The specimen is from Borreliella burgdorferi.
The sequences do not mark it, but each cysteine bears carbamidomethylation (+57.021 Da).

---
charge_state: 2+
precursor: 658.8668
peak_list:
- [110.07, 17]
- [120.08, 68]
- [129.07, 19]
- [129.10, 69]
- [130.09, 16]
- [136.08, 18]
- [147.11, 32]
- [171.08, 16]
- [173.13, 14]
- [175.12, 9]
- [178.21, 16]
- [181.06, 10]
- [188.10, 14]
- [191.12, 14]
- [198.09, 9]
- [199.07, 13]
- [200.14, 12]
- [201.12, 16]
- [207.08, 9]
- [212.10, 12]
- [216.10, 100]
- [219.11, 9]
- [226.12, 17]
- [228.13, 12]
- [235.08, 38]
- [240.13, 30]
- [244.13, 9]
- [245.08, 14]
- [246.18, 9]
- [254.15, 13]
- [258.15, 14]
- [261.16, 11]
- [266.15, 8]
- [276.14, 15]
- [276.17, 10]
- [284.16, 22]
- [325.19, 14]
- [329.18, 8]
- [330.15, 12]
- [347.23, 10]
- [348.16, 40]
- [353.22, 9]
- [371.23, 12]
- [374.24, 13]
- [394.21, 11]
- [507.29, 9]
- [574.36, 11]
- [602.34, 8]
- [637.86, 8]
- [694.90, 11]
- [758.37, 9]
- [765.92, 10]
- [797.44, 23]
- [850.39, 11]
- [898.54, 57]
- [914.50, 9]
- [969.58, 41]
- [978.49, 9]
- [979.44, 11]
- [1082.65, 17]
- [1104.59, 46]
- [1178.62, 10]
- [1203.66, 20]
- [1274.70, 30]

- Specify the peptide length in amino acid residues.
  The peptide is 12 residues long.

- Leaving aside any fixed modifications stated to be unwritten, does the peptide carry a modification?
  Reportable modification: yes; oxidation on M1.

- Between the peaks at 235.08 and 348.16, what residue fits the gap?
  The observed gap, 113.08, agrees with the residue mass of leucine or isoleucine (L/I), 113.08.

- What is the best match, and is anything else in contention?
  M(+15.99)SIAPNLSIINK (99%)

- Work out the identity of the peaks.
  147.11: y1, 261.16: y2, 374.24: y3, 574.36: y5, 898.54: y8, 969.58: y9, 1082.65: y10, 235.08: b2, 348.16: b3, 129.10: y1-18, 130.09: y1-17, 244.13: y2-17, 171.08: b2-64, 284.16: b3-64, 330.15: b3-18, 207.08: a2, 325.19: internal PNL